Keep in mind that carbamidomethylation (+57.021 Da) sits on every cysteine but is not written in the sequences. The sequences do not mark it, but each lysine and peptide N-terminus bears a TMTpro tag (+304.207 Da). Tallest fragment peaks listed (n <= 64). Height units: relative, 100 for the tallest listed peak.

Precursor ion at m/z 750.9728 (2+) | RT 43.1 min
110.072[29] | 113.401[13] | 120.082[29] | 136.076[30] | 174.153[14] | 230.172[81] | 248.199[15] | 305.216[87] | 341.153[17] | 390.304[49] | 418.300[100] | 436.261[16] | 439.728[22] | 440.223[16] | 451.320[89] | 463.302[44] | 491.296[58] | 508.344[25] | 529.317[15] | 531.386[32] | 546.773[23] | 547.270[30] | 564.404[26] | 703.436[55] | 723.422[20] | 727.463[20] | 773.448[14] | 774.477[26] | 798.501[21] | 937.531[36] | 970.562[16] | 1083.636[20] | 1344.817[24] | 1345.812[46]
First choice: IIGDAYLK
Match confidence: 99%
Mods: only the fixed ones | Chemical formula: C58[13C]14H119N11[15N]4O18 | Mass error: +6.8 ppm | Intensity explained: 52% | Precursor neutral mass: 1499.931 Da | Residues the ladder does not order: G3-D4
Peak annotations: 136.076 -> Y immonium, 305.216 -> tag ion, 390.304 -> a1, 418.300 -> b1, 451.320 -> y1, 531.386 -> b2, 564.404 -> y2, 703.436 -> b4, 727.463 -> y3, 774.477 -> b5, 798.501 -> y4, 937.531 -> b6, 970.562 -> y6, 1083.636 -> y7

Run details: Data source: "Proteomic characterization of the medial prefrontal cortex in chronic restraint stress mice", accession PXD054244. Source species: Mus musculus. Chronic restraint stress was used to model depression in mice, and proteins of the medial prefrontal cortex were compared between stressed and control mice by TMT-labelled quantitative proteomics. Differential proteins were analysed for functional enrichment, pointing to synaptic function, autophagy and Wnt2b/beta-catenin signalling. Enzyme used for proteolysis: trypsin. Tandem mass spectra were obtained on Orbitrap Fusion Lumos.